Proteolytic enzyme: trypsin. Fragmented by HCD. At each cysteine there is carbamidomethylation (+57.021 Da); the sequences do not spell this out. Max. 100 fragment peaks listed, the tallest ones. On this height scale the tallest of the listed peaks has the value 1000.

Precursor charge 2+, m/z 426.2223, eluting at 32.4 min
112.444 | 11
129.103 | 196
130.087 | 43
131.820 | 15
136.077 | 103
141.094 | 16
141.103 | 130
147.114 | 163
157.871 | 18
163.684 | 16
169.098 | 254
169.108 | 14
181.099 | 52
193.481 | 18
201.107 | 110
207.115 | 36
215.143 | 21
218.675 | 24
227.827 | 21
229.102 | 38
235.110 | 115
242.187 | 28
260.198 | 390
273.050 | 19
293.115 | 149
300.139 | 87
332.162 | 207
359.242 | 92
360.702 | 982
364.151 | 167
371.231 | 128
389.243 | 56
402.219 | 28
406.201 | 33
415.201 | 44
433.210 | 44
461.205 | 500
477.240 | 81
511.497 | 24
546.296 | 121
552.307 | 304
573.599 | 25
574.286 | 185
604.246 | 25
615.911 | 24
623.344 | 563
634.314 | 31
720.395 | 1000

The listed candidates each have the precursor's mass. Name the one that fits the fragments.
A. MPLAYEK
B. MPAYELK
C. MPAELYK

Answer: B

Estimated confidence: 0.99
What each peak is: 129.103 = y1-H2O+; 130.087 = y1-NH3+; 136.077 = Imm-Y; 141.103 = int. PA-CO; 147.114 = y1+; 169.098 = int. PA; 201.107 = a2+; 207.115 = int. AY-CO; 229.102 = b2+; 235.110 = int. AY; 242.187 = y2-H2O+; 260.198 = y2+; 293.115 = int. YE; 300.139 = b3+; 332.162 = int. PAY; 360.702 = y6++; 364.151 = int. AYE; 371.231 = y3-H2O+; 389.243 = y3+; 406.201 = int. YEL; 461.205 = int. PAYE; 477.240 = int. AYEL; 552.307 = y4+; 574.286 = int. PAYEL; 623.344 = y5+; 720.395 = y6+